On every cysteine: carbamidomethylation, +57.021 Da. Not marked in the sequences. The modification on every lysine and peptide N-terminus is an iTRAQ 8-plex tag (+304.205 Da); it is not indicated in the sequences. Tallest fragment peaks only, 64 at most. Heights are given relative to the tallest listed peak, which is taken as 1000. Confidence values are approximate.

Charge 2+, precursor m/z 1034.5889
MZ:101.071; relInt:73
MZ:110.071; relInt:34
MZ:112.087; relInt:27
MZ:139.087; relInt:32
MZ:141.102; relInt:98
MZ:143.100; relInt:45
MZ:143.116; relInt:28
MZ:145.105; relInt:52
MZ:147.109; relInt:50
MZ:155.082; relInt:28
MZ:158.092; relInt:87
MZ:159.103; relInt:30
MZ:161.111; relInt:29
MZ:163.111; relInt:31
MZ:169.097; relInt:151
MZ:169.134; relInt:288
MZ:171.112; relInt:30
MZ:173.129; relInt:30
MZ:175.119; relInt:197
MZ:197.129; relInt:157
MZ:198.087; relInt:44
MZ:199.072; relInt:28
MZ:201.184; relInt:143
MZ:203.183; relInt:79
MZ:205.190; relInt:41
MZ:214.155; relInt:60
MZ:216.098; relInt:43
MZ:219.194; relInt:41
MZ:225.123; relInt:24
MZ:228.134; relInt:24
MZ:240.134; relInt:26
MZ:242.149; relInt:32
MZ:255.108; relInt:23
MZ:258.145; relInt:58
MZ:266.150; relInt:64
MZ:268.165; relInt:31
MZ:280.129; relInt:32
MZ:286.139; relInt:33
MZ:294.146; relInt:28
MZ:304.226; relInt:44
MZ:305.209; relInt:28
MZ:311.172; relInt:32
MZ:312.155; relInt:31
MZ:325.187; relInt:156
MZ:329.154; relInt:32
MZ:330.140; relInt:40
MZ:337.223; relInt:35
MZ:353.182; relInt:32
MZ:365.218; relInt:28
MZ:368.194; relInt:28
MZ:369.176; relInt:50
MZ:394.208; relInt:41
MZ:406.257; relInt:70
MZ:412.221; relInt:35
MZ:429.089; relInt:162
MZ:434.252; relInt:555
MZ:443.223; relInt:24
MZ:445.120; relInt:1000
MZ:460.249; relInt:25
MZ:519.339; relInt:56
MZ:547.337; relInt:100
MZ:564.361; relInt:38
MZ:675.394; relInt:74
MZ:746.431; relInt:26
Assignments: 175.119 y1, 460.249 y4, 434.252 b1, 547.337 b2, 675.394 b3, 746.431 b4, 158.092 y1-17, 329.154 y3-18, 330.140 y3-17, 443.223 y4-17, 406.257 a1, 519.339 a2, 240.134 int(APA), 258.145 int(SLG), 266.150 int(PAP), 268.165 int(APV), 286.139 int(LGD), 325.187 int(PVQ), 365.218 int(PAPV), 368.194 int(QAPA), 412.221 int(PVQS), 101.071 Imm-Q, 112.087 Imm-R-17, 305.209 intact tag
ID: ELQAPAPVQSLGLLGDR
Probability correct: 0.90
Modified residues: only the fixed ones | Molecular formula: C84[13C]7H154N25[15N]O28 | Precursor mass error: +0.1 ppm | Intensity explained: 37% | Bond coverage: 6 of 16 | Observed mass: 2067.163 Da | Order taken from the database: P5-L13, L14-D16

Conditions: Source species: Rattus rattus. Sample details: material: INS-1E insulinoma cells; strain: INS-1E. Cleavage enzyme: trypsin. The instrument in this experiment was LTQ Orbitrap Velos; ions were fragmented by HCD.